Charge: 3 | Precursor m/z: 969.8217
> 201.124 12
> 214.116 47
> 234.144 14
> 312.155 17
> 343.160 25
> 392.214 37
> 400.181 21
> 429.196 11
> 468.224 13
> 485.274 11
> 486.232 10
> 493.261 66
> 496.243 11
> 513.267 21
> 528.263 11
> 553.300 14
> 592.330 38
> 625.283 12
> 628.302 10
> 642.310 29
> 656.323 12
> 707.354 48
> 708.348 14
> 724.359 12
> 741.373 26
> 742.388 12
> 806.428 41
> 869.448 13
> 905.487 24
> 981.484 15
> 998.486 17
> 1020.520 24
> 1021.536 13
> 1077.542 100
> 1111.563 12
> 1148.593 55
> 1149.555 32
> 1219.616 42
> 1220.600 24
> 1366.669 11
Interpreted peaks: 201.124 (internal TV), 214.116 (b2), 234.144 (y2), 343.160 (b3), 392.214 (y4), 400.181 (b4), 429.196 (internal EGLE), 485.274 (a5), 493.261 (y5), 496.243 (b5-NH3), 513.267 (b5), 592.330 (y6), 625.283 (b6-NH3), 642.310 (b6), 707.354 (y7), 724.359 (b7-NH3), 741.373 (b7), 806.428 (y8), 869.448 (b9), 905.487 (y9), 998.486 (b10), 1020.520 (y10), 1077.542 (y11), 1111.563 (b11), 1148.593 (y12), 1219.616 (y13), 1366.669 (y14)
Best match: NVEGLEVGAEITVETFAAGDVVDVTGTSK
Confidence: 0.99
Calculated monoisotopic mass: 2906.4397 Da; Mass error: +1.2 ppm; Matched intensity: 80%; Cleavages seen: 21 of 28; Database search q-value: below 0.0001; Protein match: Large ribosomal subunit protein uL3 (rplC, Q97SV5); Protein positions: 85-113; Organism: Streptococcus pneumoniae; Precursor neutral mass: 2906.443 Da; Order not shown by the fragments: N1-V2, G8-A9, T12-T15, G26-T27, S28-K29

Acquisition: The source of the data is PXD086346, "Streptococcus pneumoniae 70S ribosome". The sample originates from Streptococcus pneumoniae TIGR4. The digestion used trypsin. The instrument in this experiment was Q Exactive HF.